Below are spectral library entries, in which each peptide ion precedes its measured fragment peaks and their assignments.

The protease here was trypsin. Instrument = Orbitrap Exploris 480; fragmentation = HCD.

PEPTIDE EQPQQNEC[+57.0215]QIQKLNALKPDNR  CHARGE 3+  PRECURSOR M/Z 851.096
(765.396,100) y19^3, (1147.586,59) y19^2, (289.162,28) y2,
(846.062,27), (845.743,23), (845.424,19) precursor-NH3^3,
(240.098,19) b2-H2O, (258.108,18) b2, (501.242,18) y4,
(129.066,17), (759.720,16), (971.003,15) y16^2,
(226.119,15) internal QP, (1035.037,15) y17^2, (845.100,11),
(147.077,10), (927.501,9) y8, (354.178,8) internal QPQ,
(1026.523,8) y17-NH3^2, (102.055,8) a1, (1139.570,8),
(129.102,8), (1003.513,7), (840.070,7),
(629.337,7) y5, (1139.083,7) y19-NH3^2, (754.048,6),
(839.422,6), (241.079,6) b2-NH3, (849.460,6) y14^2,
(742.423,5) y6, (913.982,5) y15^2, (802.409,5),
(840.394,5), (813.462,5) y7, (1040.582,4) y9,
(1099.069,4) y18^2, (212.103,3), (115.087,3),
(753.716,3)
P(correct): 0.99